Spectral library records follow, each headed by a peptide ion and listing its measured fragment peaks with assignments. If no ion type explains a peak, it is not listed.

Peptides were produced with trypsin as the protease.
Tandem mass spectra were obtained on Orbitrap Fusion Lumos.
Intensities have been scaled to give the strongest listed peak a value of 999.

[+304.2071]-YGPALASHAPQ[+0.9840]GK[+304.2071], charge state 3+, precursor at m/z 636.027
110.071 461 Imm-H
209.103 57 int(HA)
225.098 42 int(SH)
296.135 77 int(ASH)
305.214 72 cleaved tag
367.721 93 y4 2+
440.283 33 a1
451.320 147 y1
468.277 135 b1
508.341 276 y2
525.299 105 b2
542.298 186 b8-H2O 2+
551.303 176 b8 2+
577.312 73 int(PALASH)
586.823 106 b9 2+
619.373 74 y3-H2O
665.395 42 a4
693.388 403 b4
734.436 999 y4
778.480 35 a5
805.473 201 y5
806.472 287 b5
877.508 289 b6
936.546 46 a7
946.531 277 b7-H2O
964.540 552 b7
1101.602 36 b8
Match confidence: highly likely

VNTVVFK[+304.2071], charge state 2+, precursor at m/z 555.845
201.123 65 int(TV)
214.118 298 b2
216.097 86 int(NT)
297.155 584 b3-H2O
298.139 42 b3-NH3
305.214 95 cleaved tag
315.166 460 b3
386.239 52 a4
396.223 198 b4-H2O
414.236 93 b4
451.319 627 y1
580.379 17 y2-H2O
598.388 999 y2
679.449 19 y3-H2O
697.455 854 y3
796.525 109 y4
897.571 58 y5
Match confidence: almost certain